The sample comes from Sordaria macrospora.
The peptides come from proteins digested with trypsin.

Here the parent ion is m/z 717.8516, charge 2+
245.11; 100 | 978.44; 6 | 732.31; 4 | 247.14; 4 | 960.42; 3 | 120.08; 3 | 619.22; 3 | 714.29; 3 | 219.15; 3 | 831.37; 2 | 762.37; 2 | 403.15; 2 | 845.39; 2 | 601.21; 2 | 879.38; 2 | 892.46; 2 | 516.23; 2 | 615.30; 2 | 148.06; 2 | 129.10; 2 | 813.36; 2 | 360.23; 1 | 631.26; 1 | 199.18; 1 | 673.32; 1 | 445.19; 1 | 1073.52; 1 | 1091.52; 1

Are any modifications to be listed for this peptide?
Modifications to report: none.

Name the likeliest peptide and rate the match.
VFITDDATDLVPE
Conf.: 99%

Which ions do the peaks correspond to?
245.11 → y2
978.44 → b9
247.14 → b2
960.42 → b9-18
120.08 → Imm-F
219.15 → a2
762.37 → b7
403.15 → internal TDDA
148.06 → y1
360.23 → b3
673.32 → b6-18
445.19 → internal ITDD
1073.52 → b10-18
1091.52 → b10

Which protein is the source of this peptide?
Histidine kinase/HSP90-like ATPase domain-containing protein (SMACR_04445, A0A8S8ZWW4), residues 347 to 359.

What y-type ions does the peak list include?
y1 and y2.